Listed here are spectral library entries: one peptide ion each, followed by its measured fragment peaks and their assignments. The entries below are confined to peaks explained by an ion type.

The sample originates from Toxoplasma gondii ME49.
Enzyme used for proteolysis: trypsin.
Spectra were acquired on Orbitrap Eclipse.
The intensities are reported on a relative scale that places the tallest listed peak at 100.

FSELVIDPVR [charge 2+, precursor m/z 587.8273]
84.0442   13 [Imm-E-H2O]
86.0961   52 [Imm-L/I]
102.0547   19 [Imm-E]
120.0804   60 [Imm-F]
175.1189   32 [y1]
207.1125   19 [a2]
217.0998   13 [b2-H2O]
235.1082   15 [b2]
312.1554   10 [internal-DPV]
330.1651   14 [internal-SEL]
346.1396   27 [b3-H2O]
364.1489   16 [b3]
371.2415   100 [y3]
477.2369   11 [b4]
486.2675   18 [y4]
599.3512   56 [y5]
698.4219   54 [y6]
811.5063   44 [y7]
940.5496   25 [y8]
1027.5789   25 [y9]
Match probability: 0.99